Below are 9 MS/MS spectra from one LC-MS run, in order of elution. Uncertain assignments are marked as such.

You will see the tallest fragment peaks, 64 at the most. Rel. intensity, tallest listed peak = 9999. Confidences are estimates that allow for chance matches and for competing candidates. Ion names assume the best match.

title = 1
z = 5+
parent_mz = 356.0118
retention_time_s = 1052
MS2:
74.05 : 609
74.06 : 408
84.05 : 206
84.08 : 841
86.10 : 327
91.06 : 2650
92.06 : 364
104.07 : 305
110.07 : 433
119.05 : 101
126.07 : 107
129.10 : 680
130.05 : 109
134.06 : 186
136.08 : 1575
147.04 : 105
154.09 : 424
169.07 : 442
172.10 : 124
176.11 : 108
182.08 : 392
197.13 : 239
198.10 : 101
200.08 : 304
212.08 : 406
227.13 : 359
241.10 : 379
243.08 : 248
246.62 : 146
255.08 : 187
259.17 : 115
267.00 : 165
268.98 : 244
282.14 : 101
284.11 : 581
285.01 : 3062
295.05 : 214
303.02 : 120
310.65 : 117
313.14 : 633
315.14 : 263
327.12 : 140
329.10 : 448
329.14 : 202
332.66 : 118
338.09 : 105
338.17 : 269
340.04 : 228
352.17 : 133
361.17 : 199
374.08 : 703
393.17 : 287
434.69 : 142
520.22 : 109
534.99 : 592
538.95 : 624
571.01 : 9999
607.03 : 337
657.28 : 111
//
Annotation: no assignments
Peptide: unassigned
Measured neutral mass: 1775.023 Da

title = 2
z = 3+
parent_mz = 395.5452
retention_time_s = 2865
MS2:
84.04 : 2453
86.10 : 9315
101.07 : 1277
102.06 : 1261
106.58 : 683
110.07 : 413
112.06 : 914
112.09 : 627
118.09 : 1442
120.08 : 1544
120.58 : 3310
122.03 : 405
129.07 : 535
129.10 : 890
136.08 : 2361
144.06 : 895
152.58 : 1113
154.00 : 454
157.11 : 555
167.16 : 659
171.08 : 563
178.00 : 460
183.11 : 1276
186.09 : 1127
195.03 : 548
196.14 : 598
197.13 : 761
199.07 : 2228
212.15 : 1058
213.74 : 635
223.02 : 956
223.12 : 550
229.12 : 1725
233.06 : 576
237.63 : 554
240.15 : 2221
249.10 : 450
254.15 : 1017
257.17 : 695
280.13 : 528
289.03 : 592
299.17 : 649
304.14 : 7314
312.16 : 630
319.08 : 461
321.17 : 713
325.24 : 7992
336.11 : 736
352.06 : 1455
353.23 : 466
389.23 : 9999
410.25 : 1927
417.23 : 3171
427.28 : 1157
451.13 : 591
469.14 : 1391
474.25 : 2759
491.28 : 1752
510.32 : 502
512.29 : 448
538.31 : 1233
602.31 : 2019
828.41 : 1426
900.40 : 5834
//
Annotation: no assignments
Peptide: not identified
Measured neutral mass: 1183.614 Da

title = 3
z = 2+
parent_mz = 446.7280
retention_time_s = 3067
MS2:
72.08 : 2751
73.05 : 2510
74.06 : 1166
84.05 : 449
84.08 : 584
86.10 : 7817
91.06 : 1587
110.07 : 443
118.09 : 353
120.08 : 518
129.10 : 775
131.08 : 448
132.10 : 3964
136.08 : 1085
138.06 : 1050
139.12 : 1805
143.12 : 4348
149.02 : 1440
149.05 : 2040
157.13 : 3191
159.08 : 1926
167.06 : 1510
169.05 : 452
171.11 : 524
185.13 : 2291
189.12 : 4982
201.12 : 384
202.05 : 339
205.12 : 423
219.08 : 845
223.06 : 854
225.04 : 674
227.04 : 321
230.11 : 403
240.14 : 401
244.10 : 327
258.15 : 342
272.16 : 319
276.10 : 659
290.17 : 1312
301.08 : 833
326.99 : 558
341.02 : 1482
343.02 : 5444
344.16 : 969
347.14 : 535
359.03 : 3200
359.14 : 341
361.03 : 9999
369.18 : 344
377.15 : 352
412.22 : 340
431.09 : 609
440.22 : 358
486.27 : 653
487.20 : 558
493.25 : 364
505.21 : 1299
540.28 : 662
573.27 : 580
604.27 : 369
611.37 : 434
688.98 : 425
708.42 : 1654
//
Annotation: no assignments
Peptide: unknown
Measured neutral mass: 891.441 Da

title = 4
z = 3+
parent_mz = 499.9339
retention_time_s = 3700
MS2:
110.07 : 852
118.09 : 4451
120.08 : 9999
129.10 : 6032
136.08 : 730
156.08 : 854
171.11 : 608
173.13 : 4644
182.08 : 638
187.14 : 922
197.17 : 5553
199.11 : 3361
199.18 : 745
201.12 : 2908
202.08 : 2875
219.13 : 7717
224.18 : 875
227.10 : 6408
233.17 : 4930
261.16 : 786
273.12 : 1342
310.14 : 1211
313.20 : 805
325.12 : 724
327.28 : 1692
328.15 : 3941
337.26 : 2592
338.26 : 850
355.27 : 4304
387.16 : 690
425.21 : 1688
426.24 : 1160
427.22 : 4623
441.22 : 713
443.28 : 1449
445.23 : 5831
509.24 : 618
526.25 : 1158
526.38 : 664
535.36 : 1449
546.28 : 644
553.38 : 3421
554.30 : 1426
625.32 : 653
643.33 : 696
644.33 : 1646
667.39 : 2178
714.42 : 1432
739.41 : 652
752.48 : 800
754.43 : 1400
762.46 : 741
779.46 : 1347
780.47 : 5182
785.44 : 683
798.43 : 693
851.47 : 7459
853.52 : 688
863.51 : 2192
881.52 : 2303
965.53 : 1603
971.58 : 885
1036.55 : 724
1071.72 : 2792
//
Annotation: y1 at 156.08, y3 at 441.22, y4 at 554.30, y5 at 667.39, y6 at 754.43, y7 at 851.47, y7²⁺ at 426.24, y8 at 965.53, y9 at 1036.55, b2 at 261.16, a2 at 233.17, int(SNA) at 273.12, int(SNAN) at 387.16, imm H at 110.07, imm F at 120.08
Peptide: FLSNANPSLLERH - 99%
Error: +4.2 ppm; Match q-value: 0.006; Measured neutral mass: 1496.780 Da; Residues whose order the peaks leave open: F1-L2, S3-N4, E11-R12
Probable second peptide in the scan: KILPTPETV, 2+, precursor 499.30. Ions: y1 at 118.09, y2 at 219.13, b3 at 355.27, y4 at 445.23, y5 at 546.28, y6 at 643.33, b7 at 779.46

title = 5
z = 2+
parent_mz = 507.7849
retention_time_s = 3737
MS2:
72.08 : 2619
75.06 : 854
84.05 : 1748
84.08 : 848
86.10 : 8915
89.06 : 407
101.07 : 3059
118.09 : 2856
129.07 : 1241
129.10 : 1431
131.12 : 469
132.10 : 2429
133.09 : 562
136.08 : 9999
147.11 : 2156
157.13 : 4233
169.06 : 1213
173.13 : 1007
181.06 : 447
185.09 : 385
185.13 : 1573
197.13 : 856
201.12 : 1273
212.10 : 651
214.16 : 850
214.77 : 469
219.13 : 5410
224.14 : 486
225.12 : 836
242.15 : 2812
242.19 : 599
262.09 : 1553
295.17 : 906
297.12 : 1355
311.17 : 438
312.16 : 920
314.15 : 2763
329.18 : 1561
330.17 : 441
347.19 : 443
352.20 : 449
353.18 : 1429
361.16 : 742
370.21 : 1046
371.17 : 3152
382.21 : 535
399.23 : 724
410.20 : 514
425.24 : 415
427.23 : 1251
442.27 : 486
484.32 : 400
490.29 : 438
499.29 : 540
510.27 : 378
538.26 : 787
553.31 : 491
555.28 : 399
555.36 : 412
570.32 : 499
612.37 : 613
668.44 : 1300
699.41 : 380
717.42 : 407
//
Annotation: no assignments
Peptide: none found
Measured neutral mass: 1013.555 Da

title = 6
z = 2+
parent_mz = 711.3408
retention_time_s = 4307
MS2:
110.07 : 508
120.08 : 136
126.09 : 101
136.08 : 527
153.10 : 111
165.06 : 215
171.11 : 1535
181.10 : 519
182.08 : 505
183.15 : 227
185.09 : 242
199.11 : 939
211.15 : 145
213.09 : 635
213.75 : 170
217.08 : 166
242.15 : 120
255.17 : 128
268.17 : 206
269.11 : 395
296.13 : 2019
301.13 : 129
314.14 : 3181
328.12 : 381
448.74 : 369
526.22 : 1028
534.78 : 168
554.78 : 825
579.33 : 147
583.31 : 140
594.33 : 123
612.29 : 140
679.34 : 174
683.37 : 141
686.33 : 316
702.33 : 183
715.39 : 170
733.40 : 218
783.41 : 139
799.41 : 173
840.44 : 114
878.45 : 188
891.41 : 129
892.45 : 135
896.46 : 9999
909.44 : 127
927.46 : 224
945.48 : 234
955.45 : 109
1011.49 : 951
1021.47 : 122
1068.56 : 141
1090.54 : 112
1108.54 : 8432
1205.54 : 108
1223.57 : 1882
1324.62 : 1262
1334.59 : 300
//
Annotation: y1 at 182.08, y2 at 269.11, y6 at 686.33, y7 at 799.41, y8 at 896.46, y8²⁺ at 448.74, y9 at 1011.49, y10 at 1108.54, y10²⁺ at 554.78, y11 at 1223.57, y11²⁺ at 612.29, y12 at 1324.62, b2 at 199.11, b3 at 314.14, b5 at 526.22, b8 at 892.45, y8-H2O at 878.45, y10-H2O at 1090.54, b2-H2O at 181.10, b3-H2O at 296.13, a2 at 171.11, precursor-H2O²⁺ at 702.33, int(PI-CO) at 183.15, int(DP-CO) at 185.09, int(PI) at 211.15, int(DP) at 213.09, int(TD) at 217.08, int(DPD) at 328.12, int(PDPIR) at 579.33, imm F at 120.08, imm Y at 136.08
Peptide: PTDPDPIRGFGSY - 99%
Error: +3.3 ppm; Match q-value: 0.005; Measured neutral mass: 1420.667 Da; Residues whose order the peaks leave open: G9-G11

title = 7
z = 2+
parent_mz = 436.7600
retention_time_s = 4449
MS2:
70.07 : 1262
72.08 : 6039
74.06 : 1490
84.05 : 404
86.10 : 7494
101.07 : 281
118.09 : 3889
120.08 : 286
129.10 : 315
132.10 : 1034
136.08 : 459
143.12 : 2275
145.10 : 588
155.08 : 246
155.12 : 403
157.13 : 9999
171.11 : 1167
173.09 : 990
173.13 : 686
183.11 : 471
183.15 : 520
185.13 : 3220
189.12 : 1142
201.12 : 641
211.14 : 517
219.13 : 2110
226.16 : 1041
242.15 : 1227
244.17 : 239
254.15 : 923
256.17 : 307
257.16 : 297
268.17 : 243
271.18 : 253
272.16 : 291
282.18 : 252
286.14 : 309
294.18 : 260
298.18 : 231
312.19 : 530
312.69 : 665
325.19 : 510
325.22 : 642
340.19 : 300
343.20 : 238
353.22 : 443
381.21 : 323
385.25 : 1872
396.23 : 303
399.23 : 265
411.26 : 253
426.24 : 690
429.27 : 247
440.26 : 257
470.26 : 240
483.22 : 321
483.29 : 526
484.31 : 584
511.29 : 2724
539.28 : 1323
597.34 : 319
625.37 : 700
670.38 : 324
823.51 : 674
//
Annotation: y1 at 118.09, y2 at 219.13, y4 at 429.27, b2 at 185.13, b3 at 256.17, y2-H2O at 201.12, y4-H2O at 411.26, y7-H2O at 670.38, b5-H2O at 426.24, a2 at 157.13, int(AT-CO) at 145.10, int(AT-H2O) at 155.08, int(AT) at 173.09, int(PI-CO) at 183.15, int(PI) at 211.14, int(TSP) at 286.14, int(PIT-H2O) at 294.18, int(SPI) at 298.18, int(PIT) at 312.19, int(TSPI) at 399.23, imm P at 70.07, imm V at 72.08, imm T at 74.06, imm L/I at 86.10
Peptide: ALATSPITV - 85%
Error: +4.5 ppm; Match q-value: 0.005; Measured neutral mass: 871.505 Da; Residues whose order the peaks leave open: A1-L2, T4-S5, P6-I7

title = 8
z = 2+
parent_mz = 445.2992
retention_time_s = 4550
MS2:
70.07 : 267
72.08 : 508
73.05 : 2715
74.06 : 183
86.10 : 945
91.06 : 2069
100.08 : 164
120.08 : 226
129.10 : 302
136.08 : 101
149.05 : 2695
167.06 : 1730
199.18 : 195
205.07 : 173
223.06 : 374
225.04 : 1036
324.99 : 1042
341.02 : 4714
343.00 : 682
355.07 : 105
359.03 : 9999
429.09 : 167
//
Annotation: no assignments
Peptide: unknown
Measured neutral mass: 888.584 Da

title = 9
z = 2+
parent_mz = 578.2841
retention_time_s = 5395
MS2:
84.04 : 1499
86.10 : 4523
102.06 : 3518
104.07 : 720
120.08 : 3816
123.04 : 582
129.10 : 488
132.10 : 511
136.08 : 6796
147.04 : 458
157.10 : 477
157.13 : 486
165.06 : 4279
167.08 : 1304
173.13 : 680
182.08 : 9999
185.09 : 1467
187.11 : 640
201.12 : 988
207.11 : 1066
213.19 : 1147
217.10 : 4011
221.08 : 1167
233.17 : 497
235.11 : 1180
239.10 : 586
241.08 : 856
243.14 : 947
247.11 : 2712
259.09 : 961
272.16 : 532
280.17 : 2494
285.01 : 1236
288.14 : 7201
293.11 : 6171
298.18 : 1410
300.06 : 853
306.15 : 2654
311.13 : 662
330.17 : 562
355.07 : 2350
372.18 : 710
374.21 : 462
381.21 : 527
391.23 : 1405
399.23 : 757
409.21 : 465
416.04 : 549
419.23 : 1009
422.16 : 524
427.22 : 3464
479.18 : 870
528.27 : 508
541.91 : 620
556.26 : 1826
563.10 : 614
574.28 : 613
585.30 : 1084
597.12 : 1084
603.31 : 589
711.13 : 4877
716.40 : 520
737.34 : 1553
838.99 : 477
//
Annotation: y1 at 182.08, y2 at 311.13, y6 at 737.34, b2 at 235.11, b3 at 306.15, b4 at 419.23, b6 at 603.31, b7 at 716.40, y2-H2O at 293.11, y3-H2O at 422.16, b2-H2O at 217.10, b3-H2O at 288.14, b6-H2O at 585.30, a2 at 207.11, a4 at 391.23, int(PS-CO) at 157.10, int(PS-H2O) at 167.08, int(SL-CO) at 173.13, int(PS) at 185.09, int(SL) at 201.12, int(EE-H2O) at 241.08, int(LE) at 243.14, int(EE) at 259.09, int(SAL) at 272.16, int(LPS-H2O) at 280.17, int(LPS) at 298.18, int(SLE) at 330.17, int(LEE) at 372.18, int(PSLE) at 427.22, int(PSLEE) at 556.26, imm E-H2O at 84.04, imm L/I at 86.10, imm E at 102.06, imm F at 120.08, imm Y at 136.08
Peptide: FSALPSLEEY - 98%
Error: +3.5 ppm; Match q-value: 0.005; Measured neutral mass: 1154.554 Da; Residues whose order the peaks leave open: F1-S2, P5-S6

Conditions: The specimen is from Homo sapiens. Sample conditions: extract: MHC class I immunoprecipitated peptides. No protease digestion was performed before the peptides were measured. For these measurements the instrument was orbitrap.